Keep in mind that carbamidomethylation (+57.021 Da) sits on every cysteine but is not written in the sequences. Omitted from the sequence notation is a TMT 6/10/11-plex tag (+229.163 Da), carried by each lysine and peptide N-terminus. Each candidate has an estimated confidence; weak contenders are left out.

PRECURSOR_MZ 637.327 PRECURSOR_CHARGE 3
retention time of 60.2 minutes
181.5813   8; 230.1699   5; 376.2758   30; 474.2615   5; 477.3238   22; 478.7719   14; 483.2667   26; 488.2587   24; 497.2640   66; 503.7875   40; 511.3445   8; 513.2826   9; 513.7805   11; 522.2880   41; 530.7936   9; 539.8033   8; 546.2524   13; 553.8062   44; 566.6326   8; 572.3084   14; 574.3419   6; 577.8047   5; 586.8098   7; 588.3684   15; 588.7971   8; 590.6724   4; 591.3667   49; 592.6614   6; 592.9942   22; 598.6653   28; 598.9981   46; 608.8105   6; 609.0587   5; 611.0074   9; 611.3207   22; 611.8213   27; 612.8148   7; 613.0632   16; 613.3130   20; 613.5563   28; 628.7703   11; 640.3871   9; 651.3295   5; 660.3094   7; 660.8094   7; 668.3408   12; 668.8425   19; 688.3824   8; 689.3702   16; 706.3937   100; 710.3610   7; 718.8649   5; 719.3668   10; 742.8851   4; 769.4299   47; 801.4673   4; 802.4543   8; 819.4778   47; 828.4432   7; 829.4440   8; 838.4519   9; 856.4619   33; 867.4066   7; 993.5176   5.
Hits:
  VIS(+79.97)EESHLDNTK (high)
PTMs: phosphorylation on S3
Elemental formula: C73[13C]8H135N18[15N]2O30P
Backbone bonds with an ion: 9 of 11
Protein match: Uncharacterized protein PF3D7_1225600 (PF3D7_1225600, Q8I5G1)
Position in protein: 280-291
Taxon: Plasmodium falciparum
Measured neutral mass: 1908.959 Da
Peak assignments:
376.2758 y_1
477.3238 y_2
591.3667 y_3
706.3937 y_4
819.4778 y_5
478.7719 y_6^2
522.2880 y_7^2
586.8098 y_8^2
651.3295 y_9^2
867.4066 b_5
546.2524 b_7^2
660.3094 b_9^2
574.3419 y_3-17
688.3824 y_4-18
689.3702 y_4-17
801.4673 y_5-18
802.4543 y_5-17
513.2826 y_7-18^2
577.8047 y_8-18^2
511.3445 b_3-98
640.3871 b_4-98
769.4299 b_5-98
856.4619 b_6-98
993.5176 b_7-98
497.2640 b_7-98^2
553.8062 b_8-98^2
611.3207 b_9-98^2
668.3408 b_10-98^2
718.8649 b_11-98^2
230.1699 whole tag
513.7805 y_7-18^2 isotope
611.8213 b_9-98^2 isotope
660.8094 b_9^2 isotope
668.8425 b_10-98^2 isotope
719.3668 b_11-98^2 isotope

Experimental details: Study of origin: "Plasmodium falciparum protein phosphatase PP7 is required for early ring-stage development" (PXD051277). This one is from Plasmodium falciparum 3D7. Conditions of this sample: strain: 3D7 DiCre PP7-HA:loxP; material: schizonts (saponin-lysed parasite pellet); medium: RPMI 1640 with Albumax II in human erythrocytes; extract: SMOAC phosphopeptide enrichment, basic reversed-phase fractionation; tmt channels: vehicle (DMSO) vs rapamycin-induced PP7 disruption, 5 each; fraction: fraction 4. Proteins were digested with trypsin. The peptide ions were fragmented by CID; the mass spectrometer was Orbitrap Eclipse.